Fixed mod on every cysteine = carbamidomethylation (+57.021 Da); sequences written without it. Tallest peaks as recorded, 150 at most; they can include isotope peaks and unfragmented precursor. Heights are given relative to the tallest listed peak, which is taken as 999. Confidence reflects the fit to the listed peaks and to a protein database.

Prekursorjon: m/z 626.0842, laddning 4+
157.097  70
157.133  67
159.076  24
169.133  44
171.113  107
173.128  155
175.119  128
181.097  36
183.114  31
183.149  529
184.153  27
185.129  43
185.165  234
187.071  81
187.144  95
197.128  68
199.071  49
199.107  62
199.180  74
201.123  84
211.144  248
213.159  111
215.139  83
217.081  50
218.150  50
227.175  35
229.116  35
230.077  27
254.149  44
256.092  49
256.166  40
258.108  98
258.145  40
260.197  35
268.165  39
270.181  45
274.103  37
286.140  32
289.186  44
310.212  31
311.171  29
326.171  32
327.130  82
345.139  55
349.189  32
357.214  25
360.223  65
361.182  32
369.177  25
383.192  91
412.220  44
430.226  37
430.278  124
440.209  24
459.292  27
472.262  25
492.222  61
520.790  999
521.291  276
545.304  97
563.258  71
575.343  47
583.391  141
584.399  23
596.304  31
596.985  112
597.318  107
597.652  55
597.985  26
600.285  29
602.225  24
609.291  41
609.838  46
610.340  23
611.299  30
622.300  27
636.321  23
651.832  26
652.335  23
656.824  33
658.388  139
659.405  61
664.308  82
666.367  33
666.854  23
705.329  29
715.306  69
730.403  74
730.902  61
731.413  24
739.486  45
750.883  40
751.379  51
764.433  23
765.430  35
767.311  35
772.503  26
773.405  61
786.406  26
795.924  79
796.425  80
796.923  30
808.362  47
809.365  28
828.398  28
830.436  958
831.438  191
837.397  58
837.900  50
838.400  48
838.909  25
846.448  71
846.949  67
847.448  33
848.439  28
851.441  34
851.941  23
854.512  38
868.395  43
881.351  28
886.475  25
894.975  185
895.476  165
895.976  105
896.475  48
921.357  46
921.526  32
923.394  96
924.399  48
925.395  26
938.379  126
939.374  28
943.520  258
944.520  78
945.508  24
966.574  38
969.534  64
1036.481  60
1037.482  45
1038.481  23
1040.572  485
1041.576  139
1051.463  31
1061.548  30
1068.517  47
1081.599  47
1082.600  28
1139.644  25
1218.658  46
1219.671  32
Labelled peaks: y2 (218.15) | y3 (289.19) | y4 (360.22) | y5 (459.29) | y7 (659.41) | y10 (966.57) | y11 (1081.60) | y12 (1218.66) | y12++ (609.84) | y15++ (730.40) | y16++ (795.92) | y17++ (846.45) | y18++ (894.98) | y18+++ (596.99) | b3 (258.11) | b4 (345.14) | y2-NH3 (201.12) | b4-H2O (327.13) | b5-H2O (440.21) | b7-H2O (596.30) | y18+++ isotope (597.32) | y18+++ 2nd isotope (597.65) | y18+++ 3rd isotope (597.99) | y12++ isotope (610.34) | y15++ isotope (730.90) | y16++ isotope (796.43) | y16++ 2nd isotope (796.92) | y17++ isotope (846.95) | y17++ 2nd isotope (847.45) | y18++ isotope (895.48) | y18++ 2nd isotope (895.98) | y18++ 3rd isotope (896.48) | y11 isotope (1082.60) | y12 isotope (1219.67)
Best match: AGESIGVVPTMGALHDGHLSLVAAAK [strong]
Intensity explained: 19%; Bond coverage: 14 of 25; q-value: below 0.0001; Protein: Pantothenate synthetase (panC, Q5LWR2); Protein positions: 22-47; Taxon: Ruegeria pomeroyi; Neutral mass: 2500.308 Da; Stretches of unproven order: A1-E3, I5-V8, G12-L14, G17-L19, S20-L21, A25-K26

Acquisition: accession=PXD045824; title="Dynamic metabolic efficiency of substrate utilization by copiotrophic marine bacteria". Organisms in this study: Alteromonas macleodii and Ruegeria pomeroyi DSS-3. The sample: strain: DSS-3; material: cells; medium: glucose + acetate. The peptides come from proteins digested with trypsin. Spectrometer: Orbitrap Fusion.